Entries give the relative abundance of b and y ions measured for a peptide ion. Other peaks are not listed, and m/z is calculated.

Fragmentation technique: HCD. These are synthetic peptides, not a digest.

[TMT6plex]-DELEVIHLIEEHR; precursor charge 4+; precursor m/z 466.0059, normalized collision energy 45
156.593: 40 y2++
175.119: 470 y1
312.178: 400 y2
345.197: 969 b1
441.220: 120 y3
467.249: 50 y7++
474.240: 999 b2
570.263: 130 y4
587.324: 230 b3
683.347: 330 y5
716.366: 280 b4
796.431: 300 y6
815.435: 80 b5
928.519: 40 b6
933.490: 80 y7

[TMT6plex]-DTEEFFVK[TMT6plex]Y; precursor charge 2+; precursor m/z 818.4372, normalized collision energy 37
345.197: 529 b1
446.245: 200 b2
539.339: 729 y2
575.287: 460 b3
638.407: 350 y3
704.330: 939 b4
727.900: 340 b8++
785.476: 330 y4
851.398: 999 b5
932.544: 230 y5
998.467: 859 b6
1061.587: 140 y6
1097.535: 450 b7
1190.630: 90 y7
1291.677: 140 y8

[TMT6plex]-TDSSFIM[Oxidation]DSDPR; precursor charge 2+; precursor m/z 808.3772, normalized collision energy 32
175.119: 60 y1
272.172: 999 y2
331.218: 10 b1
446.245: 70 b2
474.231: 20 y4
533.277: 20 b3
620.309: 30 b4
767.377: 60 b5
880.461: 60 b6
1142.524: 20 b8
1344.583: 130 b10

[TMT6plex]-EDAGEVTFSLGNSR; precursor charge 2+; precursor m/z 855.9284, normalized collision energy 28
175.119: 210 y1
359.213: 360 b1
433.215: 80 y4
474.240: 999 b2
545.277: 210 b3
546.299: 80 y5
633.331: 170 y6
731.341: 410 b5
830.409: 240 b6
881.448: 230 y8
931.457: 170 b7
980.516: 250 y9
1078.525: 150 b8
1165.557: 100 b9
1166.580: 200 y11
1237.617: 639 y12
1352.644: 200 y13

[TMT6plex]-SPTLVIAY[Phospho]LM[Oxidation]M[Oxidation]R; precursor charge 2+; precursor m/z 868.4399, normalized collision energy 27
175.119: 130 y1
317.202: 999 b1
322.154: 50 y2
469.190: 20 y3
515.303: 110 b3
582.274: 30 y4
628.387: 230 b4
710.342: 60 y11++
727.455: 400 b5
825.303: 60 y5
840.539: 220 b6
896.341: 100 y6
911.576: 80 b7
1009.425: 130 y7
1108.493: 50 y8
1154.606: 30 b8
1267.690: 40 b9
1414.725: 30 b10
1419.678: 90 y11

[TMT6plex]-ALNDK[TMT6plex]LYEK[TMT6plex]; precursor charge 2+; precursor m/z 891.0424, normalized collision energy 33
301.207: 300 b1
376.276: 559 y1
414.291: 200 b2
505.318: 190 y2
528.334: 100 b3
557.355: 60 b6++
569.865: 999 y5++
627.379: 60 y6++
638.887: 70 b7++
643.361: 629 b4
668.382: 230 y3
684.400: 50 y7++
703.408: 140 b8++
740.942: 180 y8++
781.466: 140 y4
1000.619: 110 b5
1113.703: 120 b6
1138.724: 350 y5
1253.751: 50 y6
1276.767: 80 b7
1367.793: 100 y7
1405.809: 130 b8
1480.878: 90 y8